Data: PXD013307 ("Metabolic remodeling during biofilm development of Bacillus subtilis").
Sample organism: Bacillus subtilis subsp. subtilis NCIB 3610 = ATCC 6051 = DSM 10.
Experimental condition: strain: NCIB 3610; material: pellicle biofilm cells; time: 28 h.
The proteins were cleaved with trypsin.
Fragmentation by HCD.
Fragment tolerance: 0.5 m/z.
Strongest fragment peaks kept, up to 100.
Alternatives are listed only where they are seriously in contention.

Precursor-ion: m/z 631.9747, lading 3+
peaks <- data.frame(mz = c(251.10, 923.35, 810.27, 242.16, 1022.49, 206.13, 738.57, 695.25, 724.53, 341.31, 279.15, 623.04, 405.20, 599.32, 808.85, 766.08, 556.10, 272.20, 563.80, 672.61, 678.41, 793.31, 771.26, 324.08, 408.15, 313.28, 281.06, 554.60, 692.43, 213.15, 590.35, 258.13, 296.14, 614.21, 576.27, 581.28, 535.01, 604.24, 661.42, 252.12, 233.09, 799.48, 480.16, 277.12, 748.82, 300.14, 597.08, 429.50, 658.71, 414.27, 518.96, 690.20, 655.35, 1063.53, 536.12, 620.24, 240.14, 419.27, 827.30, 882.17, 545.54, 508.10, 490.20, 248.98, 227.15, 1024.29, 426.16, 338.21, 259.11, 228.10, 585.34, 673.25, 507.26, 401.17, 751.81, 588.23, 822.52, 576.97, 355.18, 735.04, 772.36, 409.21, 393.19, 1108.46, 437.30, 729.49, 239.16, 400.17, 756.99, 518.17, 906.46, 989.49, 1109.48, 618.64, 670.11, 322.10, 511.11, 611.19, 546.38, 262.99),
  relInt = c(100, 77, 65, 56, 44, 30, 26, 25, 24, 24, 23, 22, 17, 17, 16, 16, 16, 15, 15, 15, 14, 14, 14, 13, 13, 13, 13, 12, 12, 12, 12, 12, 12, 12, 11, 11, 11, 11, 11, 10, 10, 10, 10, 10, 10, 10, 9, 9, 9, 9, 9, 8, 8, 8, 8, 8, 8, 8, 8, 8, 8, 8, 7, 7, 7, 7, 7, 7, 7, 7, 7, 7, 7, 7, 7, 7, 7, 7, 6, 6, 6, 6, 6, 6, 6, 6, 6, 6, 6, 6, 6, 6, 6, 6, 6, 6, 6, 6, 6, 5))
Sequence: MFEQIHGGTHTVHWLT
ID confidence: firm, 99%
Modifications: none
Formula: C86H124N24O23S
Theoretical neutral mass: 1892.8992 Da
Share of listed intensity explained: 19%
Cleavages seen: 7 of 15
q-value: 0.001
Protein: Uncharacterized protein YhzB (yhzB, O31588)
Measured neutral mass: 1892.902 Da
Residues the ladder does not order: M1-F2, Q4-H6, G7-T11, L15-T16
Identified fragments:
ion	m/z
y2	233.09
a2	251.10
b2	279.15
y3-H2O	401.17
b3	408.15
y3	419.27
b4-H2O	518.17
y4	556.10
b11++	620.24
y5	655.35
b13++	738.57
y14++	808.85
y10	1108.46